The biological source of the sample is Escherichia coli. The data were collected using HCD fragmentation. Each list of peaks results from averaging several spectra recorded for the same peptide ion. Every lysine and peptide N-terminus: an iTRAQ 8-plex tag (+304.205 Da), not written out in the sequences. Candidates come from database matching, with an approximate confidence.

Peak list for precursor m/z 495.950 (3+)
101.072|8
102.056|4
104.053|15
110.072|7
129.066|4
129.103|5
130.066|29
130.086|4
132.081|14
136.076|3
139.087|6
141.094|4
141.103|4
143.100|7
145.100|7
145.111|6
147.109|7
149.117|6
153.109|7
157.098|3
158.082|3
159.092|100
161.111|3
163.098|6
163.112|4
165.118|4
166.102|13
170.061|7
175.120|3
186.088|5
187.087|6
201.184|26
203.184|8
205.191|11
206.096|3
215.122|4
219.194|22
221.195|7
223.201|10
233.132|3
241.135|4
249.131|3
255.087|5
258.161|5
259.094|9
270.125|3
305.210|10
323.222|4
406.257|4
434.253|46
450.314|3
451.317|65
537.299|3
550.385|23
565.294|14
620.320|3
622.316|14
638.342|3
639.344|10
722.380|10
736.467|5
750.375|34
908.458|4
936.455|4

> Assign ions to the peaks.
imm. Q: 101.072
imm. E: 102.056
imm. M: 104.053
imm. W: 159.092
internal-GQ: 186.088
cleaved tag: 305.210
a(1): 406.257
b(1): 434.253
y(1): 451.317
a(2): 537.299
y(2): 550.385
b(2): 565.294
b(3): 622.316
a(4): 722.380
y(3): 736.467
b(4): 750.375
a(5): 908.458
b(5): 936.455

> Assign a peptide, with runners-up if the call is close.
EMGQWVK (0.99)